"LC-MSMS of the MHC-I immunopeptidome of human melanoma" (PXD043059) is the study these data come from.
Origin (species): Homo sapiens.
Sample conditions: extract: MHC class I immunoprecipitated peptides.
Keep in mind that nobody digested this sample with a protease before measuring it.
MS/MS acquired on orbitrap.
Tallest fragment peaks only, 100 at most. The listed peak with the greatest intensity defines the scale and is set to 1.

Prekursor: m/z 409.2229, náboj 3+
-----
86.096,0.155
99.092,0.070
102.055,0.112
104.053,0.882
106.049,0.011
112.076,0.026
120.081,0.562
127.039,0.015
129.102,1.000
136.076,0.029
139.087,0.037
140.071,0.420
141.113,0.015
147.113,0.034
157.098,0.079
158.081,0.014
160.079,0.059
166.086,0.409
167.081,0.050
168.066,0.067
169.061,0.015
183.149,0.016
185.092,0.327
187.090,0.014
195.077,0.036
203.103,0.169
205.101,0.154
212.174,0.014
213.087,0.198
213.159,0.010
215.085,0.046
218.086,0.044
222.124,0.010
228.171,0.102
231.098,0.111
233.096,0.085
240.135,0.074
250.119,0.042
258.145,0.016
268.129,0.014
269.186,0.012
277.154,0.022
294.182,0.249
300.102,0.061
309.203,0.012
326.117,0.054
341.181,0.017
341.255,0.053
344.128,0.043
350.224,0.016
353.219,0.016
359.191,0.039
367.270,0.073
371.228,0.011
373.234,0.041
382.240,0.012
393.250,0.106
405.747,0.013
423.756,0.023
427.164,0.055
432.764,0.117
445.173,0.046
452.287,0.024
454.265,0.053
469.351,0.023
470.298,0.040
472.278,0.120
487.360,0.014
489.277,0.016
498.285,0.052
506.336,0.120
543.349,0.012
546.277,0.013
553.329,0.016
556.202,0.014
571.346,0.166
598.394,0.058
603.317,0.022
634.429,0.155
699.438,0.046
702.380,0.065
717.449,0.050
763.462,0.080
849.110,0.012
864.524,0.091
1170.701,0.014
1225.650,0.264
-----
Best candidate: ETMTEKLVKF
Confidence in the match: almost certain
Molecular formula: C55H92N12O17S; Matched intensity: 58%; Cleavages seen: 8 of 9; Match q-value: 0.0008; Protein: TRPM8 channel-associated factor 1 (TCAF1, Q9Y4C2); Position in protein: 132-141; Organism: Homo sapiens; Observed mass: 1224.647 Da
Peak identities:
166.086: y1
294.182: y2
393.250: y3
506.336: y4
634.429: y5
382.240: y6^2
864.524: y7
432.764: y7^2
498.285: y8^2
231.098: b2
277.154: y2-NH3
309.203: y5-NH3^2
373.234: y6-H2O^2
423.756: y7-H2O^2
489.277: y8-H2O^2
213.087: b2-H2O
344.128: b3-H2O
445.173: b4-H2O
102.055: a1
203.103: a2
1225.650: precursor
205.101: internal-TM-CO
213.159: internal-LV
215.085: internal-TM-H2O
228.171: internal-VK
233.096: internal-TM
240.135: internal-EK-H2O
258.145: internal-EK
341.181: internal-TEK-H2O
341.255: internal-KLV
353.219: internal-EKL-H2O
359.191: internal-TEK
371.228: internal-EKL
469.351: internal-KLVK
470.298: internal-EKLV
472.278: internal-TEKL
86.096: Imm-L/I
104.053: Imm-M
120.081: Imm-F